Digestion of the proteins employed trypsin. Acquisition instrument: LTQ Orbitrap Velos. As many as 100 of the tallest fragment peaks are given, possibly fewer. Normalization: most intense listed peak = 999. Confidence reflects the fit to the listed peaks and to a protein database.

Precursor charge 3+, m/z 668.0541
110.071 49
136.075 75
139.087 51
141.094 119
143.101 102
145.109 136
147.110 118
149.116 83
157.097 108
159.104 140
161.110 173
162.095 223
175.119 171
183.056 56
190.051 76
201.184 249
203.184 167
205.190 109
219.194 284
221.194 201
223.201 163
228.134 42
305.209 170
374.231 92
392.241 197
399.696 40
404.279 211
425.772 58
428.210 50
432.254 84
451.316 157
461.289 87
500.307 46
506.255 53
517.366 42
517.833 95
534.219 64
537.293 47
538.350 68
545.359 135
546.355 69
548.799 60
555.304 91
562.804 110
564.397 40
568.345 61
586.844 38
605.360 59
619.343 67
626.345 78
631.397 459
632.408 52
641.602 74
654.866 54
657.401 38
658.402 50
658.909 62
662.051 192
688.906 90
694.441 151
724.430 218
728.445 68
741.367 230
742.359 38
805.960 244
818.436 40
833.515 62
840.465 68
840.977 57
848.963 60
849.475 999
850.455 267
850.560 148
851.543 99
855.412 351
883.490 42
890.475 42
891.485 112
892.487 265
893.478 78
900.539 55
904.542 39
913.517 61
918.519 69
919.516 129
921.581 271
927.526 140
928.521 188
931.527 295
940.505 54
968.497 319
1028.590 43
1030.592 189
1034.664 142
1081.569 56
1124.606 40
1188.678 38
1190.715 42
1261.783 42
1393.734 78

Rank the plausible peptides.
(+304.21)-SYADGGLLAGVSK(+304.21)R
Estimated probability: 99%

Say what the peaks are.
175.119 = y1; 694.441 = y3; 425.772 = y5^2; 921.581 = y6; 461.289 = y6^2; 1034.664 = y7; 517.833 = y7^2; 1261.783 = y10; 631.397 = y10^2; 688.906 = y11^2; 724.430 = y12^2; 805.960 = y13^2; 392.241 = b1; 555.304 = b2; 626.345 = b3; 741.367 = b4; 855.412 = b6; 968.497 = b7; 1081.569 = b8; 833.515 = y5-17; 904.542 = y6-17; 537.293 = b2-18; 940.505 = a7; 662.051 = precursor-18^3; 228.134 = GGL internal; 136.075 = imm(Y); 305.209 = whole tag

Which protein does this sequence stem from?
Uncharacterized protein (PHATRDRAFT_50051, B7GCR7), residues 117 to 130.